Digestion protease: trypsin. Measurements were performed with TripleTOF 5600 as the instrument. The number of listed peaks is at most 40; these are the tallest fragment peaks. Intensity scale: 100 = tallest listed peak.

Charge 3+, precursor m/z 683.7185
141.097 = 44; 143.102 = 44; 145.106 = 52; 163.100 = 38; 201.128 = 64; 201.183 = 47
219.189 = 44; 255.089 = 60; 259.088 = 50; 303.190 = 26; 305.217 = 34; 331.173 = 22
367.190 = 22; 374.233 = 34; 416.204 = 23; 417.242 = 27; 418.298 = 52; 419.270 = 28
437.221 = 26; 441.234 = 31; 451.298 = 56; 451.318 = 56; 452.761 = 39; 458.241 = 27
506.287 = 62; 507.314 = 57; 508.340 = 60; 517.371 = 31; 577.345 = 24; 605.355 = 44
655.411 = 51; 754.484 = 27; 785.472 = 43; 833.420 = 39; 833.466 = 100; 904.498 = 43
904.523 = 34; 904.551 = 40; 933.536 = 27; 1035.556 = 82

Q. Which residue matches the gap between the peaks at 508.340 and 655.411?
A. gap=147.071; residue=phenylalanine (F); residue mass=147.068

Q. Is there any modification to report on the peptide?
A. Yes. On the peptide: an iTRAQ 8-plex tag on the N-terminus and an iTRAQ 8-plex tag on K13.

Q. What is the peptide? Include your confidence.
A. [+304.2054]-SNVIDAMLFVFGK[+304.2054] (prob. 0.99)

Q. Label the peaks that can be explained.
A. 451.318 is y1; 506.287 is b2; 508.340 is y2; 605.355 is b3; 655.411 is y3; 754.484 is y4; 833.466 is b5; 904.498 is b6; 1035.556 is b7

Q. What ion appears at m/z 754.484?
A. Identity of m/z 754.484: y4 - the last 4 residues (VFGK), charge 1+.

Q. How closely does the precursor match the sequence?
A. The theoretical m/z is 683.7269, which gives an error of -12.3 ppm.

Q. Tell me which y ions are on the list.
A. y1, y2, y3 and y4.